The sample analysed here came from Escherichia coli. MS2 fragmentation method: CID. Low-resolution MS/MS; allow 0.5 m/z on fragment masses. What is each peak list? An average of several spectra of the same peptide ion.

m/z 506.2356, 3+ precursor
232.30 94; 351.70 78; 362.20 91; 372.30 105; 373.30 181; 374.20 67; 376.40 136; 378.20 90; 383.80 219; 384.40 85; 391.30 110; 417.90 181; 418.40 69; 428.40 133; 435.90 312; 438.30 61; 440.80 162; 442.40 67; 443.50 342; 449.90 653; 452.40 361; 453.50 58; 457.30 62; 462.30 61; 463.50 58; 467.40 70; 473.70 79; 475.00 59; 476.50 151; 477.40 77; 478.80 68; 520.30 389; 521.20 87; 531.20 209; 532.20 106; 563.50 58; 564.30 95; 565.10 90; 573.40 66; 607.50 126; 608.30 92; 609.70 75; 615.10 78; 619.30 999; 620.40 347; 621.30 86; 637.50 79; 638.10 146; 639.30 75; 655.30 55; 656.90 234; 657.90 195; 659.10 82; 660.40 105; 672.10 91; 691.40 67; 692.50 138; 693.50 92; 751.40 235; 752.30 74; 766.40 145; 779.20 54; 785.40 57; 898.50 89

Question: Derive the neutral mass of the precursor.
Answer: 1515.685 Da, obtained as 3 × (m/z − 1.00728).

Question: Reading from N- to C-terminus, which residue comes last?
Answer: Lysine, i.e. K.

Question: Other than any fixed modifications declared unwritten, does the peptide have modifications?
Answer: Yes, list oxidation on M8 and oxidation on M11.

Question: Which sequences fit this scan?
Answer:
1. GLHEAGWM(ox)VEM(ox)PK | 0.99

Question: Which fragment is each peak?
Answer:
391.30  y3
520.30  y4
619.30  y5
766.40  y6
383.80  y6++
751.40  b7
376.40  b7++
898.50  b8
449.90  b8++
637.50  b11++
440.80  b8-H2O++
521.20  y4 M+1
620.40  y5 M+1
752.30  b7 M+1

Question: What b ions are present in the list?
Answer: b7, b8 and b11.

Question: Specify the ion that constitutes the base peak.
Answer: The identity of the m/z 619.30 peak is y5: the last 5 residues (VEMPK), charge 1+.

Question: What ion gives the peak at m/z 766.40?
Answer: The ion y6 gives the peak at m/z 766.40; it corresponds to the last 6 residues (MVEMPK), charge 1+.